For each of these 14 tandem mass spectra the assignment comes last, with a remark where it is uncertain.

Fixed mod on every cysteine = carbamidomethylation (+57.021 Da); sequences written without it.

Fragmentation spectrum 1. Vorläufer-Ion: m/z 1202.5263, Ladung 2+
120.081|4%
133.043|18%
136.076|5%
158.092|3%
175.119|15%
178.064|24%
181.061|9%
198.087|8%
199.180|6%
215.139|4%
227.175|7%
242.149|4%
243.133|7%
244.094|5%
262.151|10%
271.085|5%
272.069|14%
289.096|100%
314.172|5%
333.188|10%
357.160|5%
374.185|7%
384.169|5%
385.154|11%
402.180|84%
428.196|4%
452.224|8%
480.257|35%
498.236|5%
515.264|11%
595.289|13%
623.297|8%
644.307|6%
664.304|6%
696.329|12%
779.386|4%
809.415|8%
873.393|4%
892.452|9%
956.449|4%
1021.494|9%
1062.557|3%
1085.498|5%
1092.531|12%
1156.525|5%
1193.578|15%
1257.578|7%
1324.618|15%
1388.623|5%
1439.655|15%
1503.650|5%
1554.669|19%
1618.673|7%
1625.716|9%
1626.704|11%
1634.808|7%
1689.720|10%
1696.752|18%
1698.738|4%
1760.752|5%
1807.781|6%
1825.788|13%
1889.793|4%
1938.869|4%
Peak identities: 175.119 is y1, 262.151 is y2, 333.188 is y3, 480.257 is y4, 595.289 is y5, 696.329 is y6, 809.415 is y7, 956.449 is y8, 1085.498 is y9, 1156.525 is y10, 1257.578 is y11, 1388.623 is y12, 1503.650 is y13, 1618.673 is y14, 1689.720 is y15, 1760.752 is y16, 1889.793 is y17, 289.096 is b2, 402.180 is b3, 515.264 is b4, 644.307 is b5, 158.092 is y1-17, 892.452 is y8-64, 1021.494 is y9-64, 1092.531 is y10-64, 1193.578 is y11-64, 1324.618 is y12-64, 1439.655 is y13-64, 1554.669 is y14-64, 1625.716 is y15-64, 1696.752 is y16-64, 1825.788 is y17-64, 1938.869 is y18-64, 271.085 is b2-18, 272.069 is b2-17, 384.169 is b3-18, 385.154 is b3-17, 498.236 is b4-17, 133.043 is a1, 374.185 is a3, 199.180 is LL-28 internal, 215.139 is LT internal, 227.175 is LL internal, 242.149 is QL internal, 243.133 is LE internal, 314.172 is LEA internal, 120.081 is F immonium
Interpretation: CQLLEAADDMTAEM[+15.9949]LTDFASR, probability 99%

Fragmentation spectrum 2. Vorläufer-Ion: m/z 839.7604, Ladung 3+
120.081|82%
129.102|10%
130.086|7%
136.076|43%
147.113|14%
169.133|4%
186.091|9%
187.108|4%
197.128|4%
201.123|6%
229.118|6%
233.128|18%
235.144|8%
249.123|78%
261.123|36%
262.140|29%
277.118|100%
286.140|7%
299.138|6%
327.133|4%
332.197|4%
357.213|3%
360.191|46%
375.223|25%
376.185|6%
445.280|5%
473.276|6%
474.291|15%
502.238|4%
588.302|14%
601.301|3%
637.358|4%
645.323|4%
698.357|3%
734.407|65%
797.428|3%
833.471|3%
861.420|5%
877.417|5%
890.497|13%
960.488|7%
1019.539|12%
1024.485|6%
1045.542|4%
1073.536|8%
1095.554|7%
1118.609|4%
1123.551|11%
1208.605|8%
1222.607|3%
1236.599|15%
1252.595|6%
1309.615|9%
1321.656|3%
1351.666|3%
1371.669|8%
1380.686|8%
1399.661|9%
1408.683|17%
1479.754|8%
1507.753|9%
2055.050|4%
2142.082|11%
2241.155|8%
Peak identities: 147.113 is y1, 262.140 is y2, 375.223 is y3, 474.291 is y4, 637.358 is y5, 734.407 is y6, 833.471 is y7, 890.497 is y8, 1019.539 is y9, 1118.609 is y10, 2055.050 is y18, 2142.082 is y19, 2241.155 is y20, 277.118 is b2, 376.185 is b3, 877.417 is b8, 1073.536 is b10, 1236.599 is b11, 1399.661 is b12, 129.102 is y1-18, 130.086 is y1-17, 357.213 is y3-18, 249.123 is a2, 1045.542 is a10, 1208.605 is a11, 1371.669 is a12, 169.133 is PV-28 internal, 187.108 is VS internal, 197.128 is PV internal, 201.123 is EV-28 internal, 229.118 is EV internal, 233.128 is PY-28 internal, 261.123 is PY internal, 286.140 is VEG internal, 299.138 is YY-28 internal, 327.133 is YY internal, 360.191 is PVY internal, 473.276 is PYVI internal, 588.302 is PYVID internal, 120.081 is F immonium, 136.076 is Y immonium
Interpretation: FEVSSNGRPVYYVEGVPYVIDK, probability 99%

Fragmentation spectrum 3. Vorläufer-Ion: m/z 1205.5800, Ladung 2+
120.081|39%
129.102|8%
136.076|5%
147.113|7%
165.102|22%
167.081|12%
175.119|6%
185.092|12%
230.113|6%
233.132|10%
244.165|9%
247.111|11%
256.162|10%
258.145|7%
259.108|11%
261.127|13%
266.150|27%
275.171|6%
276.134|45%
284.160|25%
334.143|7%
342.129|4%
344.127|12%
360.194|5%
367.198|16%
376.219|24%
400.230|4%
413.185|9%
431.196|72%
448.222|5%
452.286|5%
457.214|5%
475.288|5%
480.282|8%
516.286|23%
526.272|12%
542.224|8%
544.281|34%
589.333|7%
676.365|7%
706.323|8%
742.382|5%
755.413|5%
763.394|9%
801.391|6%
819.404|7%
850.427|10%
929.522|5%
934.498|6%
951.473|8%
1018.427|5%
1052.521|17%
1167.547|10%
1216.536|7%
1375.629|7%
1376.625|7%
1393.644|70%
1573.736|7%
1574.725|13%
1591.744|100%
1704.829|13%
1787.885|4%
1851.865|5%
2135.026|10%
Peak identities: 147.113 is y1, 275.171 is y2, 376.219 is y3, 475.288 is y4, 589.333 is y5, 676.365 is y6, 763.394 is y7, 850.427 is y8, 951.473 is y9, 1052.521 is y10, 1167.547 is y11, 1393.644 is y13, 1591.744 is y15, 1704.829 is y16, 1851.865 is y17, 2135.026 is y20, 276.134 is b2, 706.323 is b6, 819.404 is b7, 129.102 is y1-18, 258.145 is y2-17, 1375.629 is y13-18, 1376.625 is y13-17, 1573.736 is y15-18, 1574.725 is y15-17, 259.108 is b2-17, 755.413 is b7-64, 801.391 is b7-18, 167.081 is PS-18 internal, 185.092 is PS internal, 230.113 is TQ internal, 233.132 is M[+15.9949]L-28 internal, 247.111 is VM[+15.9949] internal, 261.127 is M[+15.9949]L internal, 266.150 is PSV-18 internal, 284.160 is PSV internal, 334.143 is SVM[+15.9949] internal, 342.129 is PED internal, 360.194 is VM[+15.9949]L internal, 431.196 is PSVM[+15.9949] internal, 544.281 is PSVM[+15.9949]L internal, 120.081 is F immonium
Interpretation: FQPSVM[+15.9949]LPTPEDTTSSSNVTQK, probability 99%

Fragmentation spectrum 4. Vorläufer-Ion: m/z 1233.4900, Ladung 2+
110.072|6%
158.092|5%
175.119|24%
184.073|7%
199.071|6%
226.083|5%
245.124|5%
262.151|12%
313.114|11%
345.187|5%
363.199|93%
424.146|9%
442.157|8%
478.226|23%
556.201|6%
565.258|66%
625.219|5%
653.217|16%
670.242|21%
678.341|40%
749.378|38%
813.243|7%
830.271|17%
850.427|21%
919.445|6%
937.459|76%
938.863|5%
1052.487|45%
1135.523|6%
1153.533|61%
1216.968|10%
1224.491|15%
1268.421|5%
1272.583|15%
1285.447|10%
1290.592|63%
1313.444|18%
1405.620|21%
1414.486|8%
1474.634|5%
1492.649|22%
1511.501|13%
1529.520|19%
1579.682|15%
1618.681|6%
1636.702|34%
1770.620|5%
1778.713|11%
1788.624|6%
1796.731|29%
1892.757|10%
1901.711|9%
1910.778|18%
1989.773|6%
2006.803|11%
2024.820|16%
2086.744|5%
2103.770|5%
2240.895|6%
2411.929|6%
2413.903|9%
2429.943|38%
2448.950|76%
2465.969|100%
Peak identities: 175.119 is y1, 262.151 is y2, 363.199 is y3, 478.226 is y4, 565.258 is y5, 678.341 is y6, 749.378 is y7, 850.427 is y8, 937.459 is y9, 1052.487 is y10, 1153.533 is y11, 1290.592 is y12, 1405.620 is y13, 1492.649 is y14, 1579.682 is y15, 1636.702 is y16, 1796.731 is y17, 1910.778 is y18, 2024.820 is y19, 2240.895 is y21, 226.083 is b2, 313.114 is b3, 442.157 is b4, 556.201 is b5, 670.242 is b6, 830.271 is b7, 1313.444 is b12, 1414.486 is b13, 1529.520 is b14, 1788.624 is b17, 1901.711 is b18, 2103.770 is b20, 158.092 is y1-17, 245.124 is y2-17, 345.187 is y3-18, 919.445 is y9-18, 1135.523 is y11-18, 1272.583 is y12-18, 1474.634 is y14-18, 1618.681 is y16-18, 1778.713 is y17-18, 1892.757 is y18-18, 2006.803 is y19-18, 424.146 is b4-18, 653.217 is b6-17, 813.243 is b7-17, 1511.501 is b14-18, 1770.620 is b17-18, 2086.744 is b20-17, 1285.447 is a12, 1224.491 is precursor-18^2, 2465.969 is precursor, 110.072 is H immonium
Interpretation: [-17.0265]-QNSENNCGSSDHTDSTALSDTSR, probability 99%

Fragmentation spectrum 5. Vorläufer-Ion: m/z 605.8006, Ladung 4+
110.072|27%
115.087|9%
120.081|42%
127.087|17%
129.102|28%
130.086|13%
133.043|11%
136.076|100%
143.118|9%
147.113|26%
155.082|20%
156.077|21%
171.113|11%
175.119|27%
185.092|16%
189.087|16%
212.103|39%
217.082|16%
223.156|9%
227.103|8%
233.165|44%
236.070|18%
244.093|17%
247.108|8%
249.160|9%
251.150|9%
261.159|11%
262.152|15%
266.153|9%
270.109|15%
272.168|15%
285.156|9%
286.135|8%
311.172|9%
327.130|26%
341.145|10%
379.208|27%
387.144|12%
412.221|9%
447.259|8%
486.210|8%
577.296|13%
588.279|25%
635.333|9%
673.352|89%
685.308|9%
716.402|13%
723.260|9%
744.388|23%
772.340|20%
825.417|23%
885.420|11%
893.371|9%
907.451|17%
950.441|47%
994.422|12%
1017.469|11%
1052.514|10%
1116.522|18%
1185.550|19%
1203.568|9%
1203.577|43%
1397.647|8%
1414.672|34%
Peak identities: 147.113 is y1, 447.259 is y4, 673.352 is y6, 744.388 is y7, 907.451 is y8, 244.093 is b2, 1203.577 is b11, 1414.672 is b13, 129.102 is y1-18, 130.086 is y1-17, 1017.469 is b9-18, 1397.647 is b13-17, 266.153 is PAP internal, 311.172 is PNV internal, 327.130 is PDN internal, 341.145 is PEN internal, 110.072 is H immonium, 136.076 is Y immonium
Interpretation: DQVHKPDNTPAPNVYAPENSVK, probability 90%

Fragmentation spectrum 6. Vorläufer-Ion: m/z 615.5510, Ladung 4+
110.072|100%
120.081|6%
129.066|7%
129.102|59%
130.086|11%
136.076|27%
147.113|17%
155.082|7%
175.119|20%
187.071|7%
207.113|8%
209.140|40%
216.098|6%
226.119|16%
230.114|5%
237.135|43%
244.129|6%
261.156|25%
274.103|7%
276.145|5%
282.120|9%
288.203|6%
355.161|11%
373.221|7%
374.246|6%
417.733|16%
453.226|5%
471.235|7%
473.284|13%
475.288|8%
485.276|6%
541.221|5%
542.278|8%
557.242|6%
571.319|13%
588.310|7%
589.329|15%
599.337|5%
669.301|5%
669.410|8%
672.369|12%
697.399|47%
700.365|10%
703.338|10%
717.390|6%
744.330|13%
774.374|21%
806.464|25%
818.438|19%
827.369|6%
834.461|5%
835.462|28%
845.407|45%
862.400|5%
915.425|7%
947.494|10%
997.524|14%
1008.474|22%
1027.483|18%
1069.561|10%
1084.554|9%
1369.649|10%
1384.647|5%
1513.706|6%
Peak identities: 147.113 is y1, 261.156 is y2, 475.288 is y4, 589.329 is y5, 717.390 is y6, 818.438 is y7, 237.135 is b2, 471.235 is b4, 542.278 is b5, 744.330 is b7, 1384.647 is b14, 1513.706 is b15, 129.102 is y1-18, 130.086 is y1-17, 244.129 is y2-17, 571.319 is y5-18, 700.365 is y6-17, 453.226 is b4-18, 827.369 is b8-18, 209.140 is a2, 226.119 is PGA internal, 274.103 is ASD internal, 355.161 is PGAE internal, 110.072 is H immonium, 120.081 is F immonium
Interpretation: HVSFASDTKPGAEGEQTQNTLNK, probability 99%

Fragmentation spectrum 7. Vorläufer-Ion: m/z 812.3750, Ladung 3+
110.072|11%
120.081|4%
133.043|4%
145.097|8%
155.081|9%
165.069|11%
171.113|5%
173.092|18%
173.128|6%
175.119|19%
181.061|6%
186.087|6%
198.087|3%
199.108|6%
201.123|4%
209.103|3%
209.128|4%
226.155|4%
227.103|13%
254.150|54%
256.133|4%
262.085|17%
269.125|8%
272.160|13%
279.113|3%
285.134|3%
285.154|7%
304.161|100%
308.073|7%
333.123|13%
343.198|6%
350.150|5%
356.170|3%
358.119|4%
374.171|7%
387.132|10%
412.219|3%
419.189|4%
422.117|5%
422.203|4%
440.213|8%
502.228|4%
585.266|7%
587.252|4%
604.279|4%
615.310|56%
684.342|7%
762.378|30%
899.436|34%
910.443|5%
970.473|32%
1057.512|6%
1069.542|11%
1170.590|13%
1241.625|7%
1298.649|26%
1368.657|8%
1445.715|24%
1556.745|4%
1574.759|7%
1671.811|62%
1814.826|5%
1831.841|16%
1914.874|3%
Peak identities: 175.119 is y1, 304.161 is y2, 419.189 is y3, 615.310 is y5, 762.378 is y6, 899.436 is y7, 970.473 is y8, 1069.542 is y9, 1170.590 is y10, 1241.625 is y11, 1298.649 is y12, 1445.715 is y13, 1574.759 is y14, 1671.811 is y15, 1831.841 is y16, 173.092 is b2, 272.160 is b3, 343.198 is b4, 604.279 is b6, 1556.745 is y14-18, 1814.826 is y16-17, 1914.874 is y17-64, 155.081 is b2-18, 254.150 is b3-18, 440.213 is b5-17, 587.252 is b6-17, 145.097 is a2, 171.113 is VA internal, 173.128 is TV-28 internal, 186.087 is AN internal, 199.108 is PE-28 internal, 201.123 is TV internal, 209.103 is AH internal, 227.103 is PE internal, 262.085 is NM[+15.9949] internal, 285.134 is HF internal, 285.154 is VAN internal, 308.073 is M[+15.9949]C internal, 333.123 is ANM[+15.9949] internal, 356.170 is AHF internal, 374.171 is PEF internal, 387.132 is CPE internal, 422.117 is NM[+15.9949]C internal, 502.228 is PEFGA internal, 110.072 is H immonium, 120.081 is F immonium, 133.043 is C(cam) immonium
Interpretation: ATVANM[+15.9949]CPEFGATVAHFPVDER, probability 99%

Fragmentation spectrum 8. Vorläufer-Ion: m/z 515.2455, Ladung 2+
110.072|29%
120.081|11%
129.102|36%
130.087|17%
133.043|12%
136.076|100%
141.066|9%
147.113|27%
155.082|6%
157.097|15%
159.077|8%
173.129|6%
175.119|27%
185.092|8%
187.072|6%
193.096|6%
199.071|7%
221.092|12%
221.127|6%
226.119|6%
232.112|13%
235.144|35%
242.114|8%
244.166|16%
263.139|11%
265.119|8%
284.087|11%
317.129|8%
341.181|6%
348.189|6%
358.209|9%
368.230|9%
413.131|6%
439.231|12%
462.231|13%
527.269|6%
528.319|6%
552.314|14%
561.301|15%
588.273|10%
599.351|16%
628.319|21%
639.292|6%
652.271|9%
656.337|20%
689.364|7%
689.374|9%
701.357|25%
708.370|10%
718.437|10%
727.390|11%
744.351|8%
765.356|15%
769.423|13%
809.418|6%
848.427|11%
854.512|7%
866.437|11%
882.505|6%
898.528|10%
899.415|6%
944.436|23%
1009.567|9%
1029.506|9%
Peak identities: 147.113 is y1, 244.166 is y2, 358.209 is y3, 528.319 is y5, 599.351 is y6, 129.102 is y1-18, 130.087 is y1-17, 341.181 is y3-17, 284.087 is b3-18, 413.131 is b4-18, 187.072 is a2
Interpretation: [+42.0106]-GDSEAAVNPK, probability 90%

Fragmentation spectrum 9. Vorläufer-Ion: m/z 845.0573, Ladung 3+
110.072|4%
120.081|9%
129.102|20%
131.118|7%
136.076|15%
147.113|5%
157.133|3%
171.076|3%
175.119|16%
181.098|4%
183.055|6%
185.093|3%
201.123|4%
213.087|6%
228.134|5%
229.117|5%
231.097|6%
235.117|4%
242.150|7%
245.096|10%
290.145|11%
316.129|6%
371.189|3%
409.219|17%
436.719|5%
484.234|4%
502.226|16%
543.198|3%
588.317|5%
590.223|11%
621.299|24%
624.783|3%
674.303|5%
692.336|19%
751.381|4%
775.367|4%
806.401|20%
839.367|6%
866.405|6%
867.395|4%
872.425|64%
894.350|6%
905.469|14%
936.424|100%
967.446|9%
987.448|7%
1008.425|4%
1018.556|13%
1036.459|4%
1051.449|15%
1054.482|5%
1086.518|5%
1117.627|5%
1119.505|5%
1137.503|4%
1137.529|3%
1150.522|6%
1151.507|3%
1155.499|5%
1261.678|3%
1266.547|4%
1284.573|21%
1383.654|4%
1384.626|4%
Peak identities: 175.119 is y1, 409.219 is y3, 621.299 is y5, 692.336 is y6, 839.367 is y7, 936.424 is y8, 1051.449 is y9, 1150.522 is y10, 588.317 is b6, 751.381 is b7, 866.405 is b8, 967.446 is b9, 484.234 is b9^2, 1054.482 is b10, 1284.573 is b12, 1383.654 is b13, 872.425 is y8-64, 987.448 is y9-64, 1086.518 is y10-64, 1137.529 is b11-18, 1266.547 is b12-18, 185.093 is DP-28 internal, 201.123 is EV-28 internal, 213.087 is DP internal, 229.117 is EV internal, 231.097 is TE internal, 245.096 is PM[+15.9949] internal, 120.081 is F immonium, 136.076 is Y immonium
Interpretation: KPASGFYDTSTEVVDPM[+15.9949]APDFSR, probability 55% / KPSAGFYDTSTEVVDPM[+15.9949]APDFSR, probability 40%

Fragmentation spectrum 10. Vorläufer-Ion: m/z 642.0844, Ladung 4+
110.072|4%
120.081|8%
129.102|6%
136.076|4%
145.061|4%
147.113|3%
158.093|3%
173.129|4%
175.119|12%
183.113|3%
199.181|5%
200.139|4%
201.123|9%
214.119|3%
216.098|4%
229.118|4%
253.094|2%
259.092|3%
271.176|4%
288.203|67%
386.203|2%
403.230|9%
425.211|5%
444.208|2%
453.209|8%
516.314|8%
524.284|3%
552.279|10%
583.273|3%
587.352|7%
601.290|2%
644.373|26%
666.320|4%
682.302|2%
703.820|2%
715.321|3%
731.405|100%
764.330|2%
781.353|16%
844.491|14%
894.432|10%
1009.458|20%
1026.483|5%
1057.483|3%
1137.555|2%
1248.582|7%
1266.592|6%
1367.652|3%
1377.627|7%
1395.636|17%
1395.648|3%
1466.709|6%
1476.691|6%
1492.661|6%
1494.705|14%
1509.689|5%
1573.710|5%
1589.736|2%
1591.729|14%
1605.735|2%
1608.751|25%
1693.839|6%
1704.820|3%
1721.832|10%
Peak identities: 175.119 is y1, 288.203 is y2, 403.230 is y3, 516.314 is y4, 587.352 is y5, 644.373 is y6, 731.405 is y7, 844.491 is y8, 201.123 is b2, 453.209 is b4, 552.279 is b5, 666.320 is b6, 781.353 is b7, 894.432 is b8, 1009.458 is b9, 1137.555 is b10, 1266.592 is b11, 1395.636 is b12, 1494.705 is b13, 1608.751 is b14, 1721.832 is b15, 158.093 is y1-17, 271.176 is y2-17, 386.203 is y3-17, 183.113 is b2-18, 1248.582 is b11-18, 1377.627 is b12-18, 1476.691 is b13-18, 1591.729 is b14-17, 1704.820 is b15-17, 173.129 is a2, 425.211 is a4, 524.284 is a5, 1367.652 is a12, 1466.709 is a13, 1693.839 is a15, 145.061 is SG internal, 214.119 is VN internal, 216.098 is SGA internal, 229.118 is DL internal, 253.094 is DH internal, 259.092 is EE internal, 110.072 is H immonium
Interpretation: VTDHVNDLDKEEVNIISGALDLR, probability 99%

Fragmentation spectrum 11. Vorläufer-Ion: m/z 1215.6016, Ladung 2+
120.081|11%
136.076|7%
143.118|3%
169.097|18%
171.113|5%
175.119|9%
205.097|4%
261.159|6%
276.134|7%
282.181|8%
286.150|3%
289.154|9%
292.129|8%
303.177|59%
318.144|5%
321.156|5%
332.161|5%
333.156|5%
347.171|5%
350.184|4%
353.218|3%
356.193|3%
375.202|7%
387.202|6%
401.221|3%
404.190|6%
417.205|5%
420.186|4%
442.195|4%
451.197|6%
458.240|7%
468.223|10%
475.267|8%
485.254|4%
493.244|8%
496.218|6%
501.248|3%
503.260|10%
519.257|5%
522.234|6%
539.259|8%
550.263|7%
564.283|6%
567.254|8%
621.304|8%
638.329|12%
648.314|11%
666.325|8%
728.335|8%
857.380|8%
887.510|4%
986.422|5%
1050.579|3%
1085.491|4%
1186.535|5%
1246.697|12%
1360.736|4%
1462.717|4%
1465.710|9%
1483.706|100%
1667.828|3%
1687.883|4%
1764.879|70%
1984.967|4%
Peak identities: 175.119 is y1, 303.177 is y2, 728.335 is y5, 857.380 is y6, 986.422 is y7, 1085.491 is y8, 1186.535 is y9, 1483.706 is y12, 1667.828 is y14, 1764.879 is y15, 1984.967 is y17, 171.113 is b2, 375.202 is b4, 503.260 is b6, 666.325 is b7, 286.150 is y2-17, 485.254 is b6-18, 648.314 is b7-18, 143.118 is a2, 475.267 is a6, 638.329 is a7, 169.097 is PA internal, 205.097 is FG internal, 276.134 is FGA internal, 282.181 is PAI internal, 292.129 is AGY internal, 318.144 is GYP internal, 332.161 is YPA internal, 333.156 is FGAG internal, 120.081 is F immonium, 136.076 is Y immonium
Interpretation: AVFGAGYPAIPSLTVEEFYDQR, probability 99%

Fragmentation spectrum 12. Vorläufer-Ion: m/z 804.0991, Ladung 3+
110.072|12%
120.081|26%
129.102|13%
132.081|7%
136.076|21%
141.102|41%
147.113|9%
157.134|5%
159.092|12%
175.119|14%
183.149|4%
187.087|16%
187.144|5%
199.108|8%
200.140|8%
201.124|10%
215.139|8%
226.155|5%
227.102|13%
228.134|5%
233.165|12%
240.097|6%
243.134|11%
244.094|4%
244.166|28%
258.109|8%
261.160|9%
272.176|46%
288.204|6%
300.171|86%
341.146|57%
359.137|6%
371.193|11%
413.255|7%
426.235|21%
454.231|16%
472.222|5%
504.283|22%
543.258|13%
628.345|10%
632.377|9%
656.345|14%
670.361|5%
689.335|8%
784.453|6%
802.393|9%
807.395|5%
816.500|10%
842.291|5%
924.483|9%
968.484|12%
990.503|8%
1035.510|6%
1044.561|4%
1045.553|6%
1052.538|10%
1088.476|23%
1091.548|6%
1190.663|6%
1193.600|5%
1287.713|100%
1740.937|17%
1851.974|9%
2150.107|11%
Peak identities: 147.113 is y1, 244.166 is y2, 504.283 is y4, 632.377 is y5, 816.500 is y7, 1190.663 is y10, 1287.713 is y11, 1740.937 is y15, 300.171 is b2, 413.255 is b3, 670.361 is b5, 129.102 is y1-18, 226.155 is y2-18, 1851.974 is y16-17, 2150.107 is b18-17, 272.176 is a2, 199.108 is PT internal, 200.140 is NI-28 internal, 215.139 is IE-28 internal, 227.102 is PE internal, 228.134 is NI internal, 240.097 is EQ-18 internal, 243.134 is IE internal, 244.094 is EN internal, 258.109 is EQ internal, 341.146 is PEN internal, 359.137 is PTC internal, 371.193 is IEQ internal, 426.235 is NIPT internal, 454.231 is PENI internal, 472.222 is IPTC internal, 543.258 is PTCIA internal, 656.345 is PTCIAL internal, 136.076 is Y immonium, 159.092 is W immonium
Interpretation: LWIEQPENIPTCIALKPYPK, probability 99%

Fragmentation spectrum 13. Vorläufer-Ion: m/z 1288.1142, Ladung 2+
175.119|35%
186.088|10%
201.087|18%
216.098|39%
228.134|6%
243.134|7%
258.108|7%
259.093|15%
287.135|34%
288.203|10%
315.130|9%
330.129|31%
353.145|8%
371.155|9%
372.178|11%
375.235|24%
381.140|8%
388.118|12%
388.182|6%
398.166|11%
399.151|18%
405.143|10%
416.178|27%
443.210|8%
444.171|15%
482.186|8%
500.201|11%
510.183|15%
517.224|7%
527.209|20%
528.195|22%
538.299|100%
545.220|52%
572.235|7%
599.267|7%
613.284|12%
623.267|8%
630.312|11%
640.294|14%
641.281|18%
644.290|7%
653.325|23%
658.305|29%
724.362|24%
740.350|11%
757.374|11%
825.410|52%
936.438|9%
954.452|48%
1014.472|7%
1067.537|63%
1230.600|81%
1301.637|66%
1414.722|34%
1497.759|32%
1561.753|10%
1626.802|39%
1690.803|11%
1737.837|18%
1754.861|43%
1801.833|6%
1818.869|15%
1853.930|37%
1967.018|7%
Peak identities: 175.119 is y1, 288.203 is y2, 375.235 is y3, 538.299 is y4, 653.325 is y5, 724.362 is y6, 825.410 is y7, 954.452 is y8, 1067.537 is y9, 1230.600 is y10, 1301.637 is y11, 1414.722 is y12, 1561.753 is y13, 1690.803 is y14, 1818.869 is y15, 216.098 is b2, 287.135 is b3, 416.178 is b4, 545.220 is b5, 658.305 is b6, 757.374 is b7, 1014.472 is b9, 936.438 is y8-18, 1497.759 is y13-64, 1626.802 is y14-64, 1754.861 is y15-64, 1801.833 is y15-17, 1853.930 is y16-64, 1967.018 is y17-64, 398.166 is b4-18, 399.151 is b4-17, 527.209 is b5-18, 528.195 is b5-17, 640.294 is b6-18, 641.281 is b6-17, 740.350 is b7-17, 388.182 is a4, 517.224 is a5, 630.312 is a6, 186.088 is NA internal, 201.087 is AE internal, 228.134 is VQ internal, 243.134 is EI internal, 258.108 is QE internal, 259.093 is EE internal, 315.130 is NAE internal, 330.129 is AEE internal, 372.178 is EEI internal, 405.143 is QEM[+15.9949] internal, 444.171 is NAEE internal
Interpretation: TNAEEIVQEM[+15.9949]LAYLETADYSIR, probability 99%

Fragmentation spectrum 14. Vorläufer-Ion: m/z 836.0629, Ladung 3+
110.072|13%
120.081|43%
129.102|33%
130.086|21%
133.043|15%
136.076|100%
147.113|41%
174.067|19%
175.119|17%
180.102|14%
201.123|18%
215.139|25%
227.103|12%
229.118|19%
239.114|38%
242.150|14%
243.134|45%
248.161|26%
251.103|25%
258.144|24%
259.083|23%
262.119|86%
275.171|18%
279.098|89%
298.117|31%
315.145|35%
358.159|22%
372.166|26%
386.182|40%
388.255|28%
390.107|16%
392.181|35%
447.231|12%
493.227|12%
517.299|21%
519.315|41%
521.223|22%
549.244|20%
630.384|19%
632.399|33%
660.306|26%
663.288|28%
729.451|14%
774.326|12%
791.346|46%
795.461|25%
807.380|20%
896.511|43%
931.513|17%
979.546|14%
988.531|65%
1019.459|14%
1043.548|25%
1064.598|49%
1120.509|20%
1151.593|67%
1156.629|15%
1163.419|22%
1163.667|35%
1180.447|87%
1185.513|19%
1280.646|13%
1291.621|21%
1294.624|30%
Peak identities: 147.113 is y1, 248.161 is y2, 519.315 is y5, 632.399 is y6, 795.461 is y7, 896.511 is y8, 1043.548 is y9, 1156.629 is y10, 239.114 is b2, 386.182 is b3, 549.244 is b4, 663.288 is b5, 791.346 is b6, 1180.447 is b9, 129.102 is y1-18, 130.086 is y1-17, 979.546 is y9-64, 1163.667 is y11-64, 774.326 is b6-17, 1163.419 is b9-17, 390.107 is CND internal, 110.072 is H immonium, 120.081 is F immonium, 133.043 is C(cam) immonium, 136.076 is Y immonium
Interpretation: THFYNQCNDVALM[+15.9949]TYLGTITK, probability 99%

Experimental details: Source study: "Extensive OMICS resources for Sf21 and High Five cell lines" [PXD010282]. Species in the dataset: Spodoptera frugiperda and Trichoplusia ni. Proteins were cut into peptides with trypsin. Peaks come from MaxQuant's processed lists, in which most multiply charged fragments are given as 1+.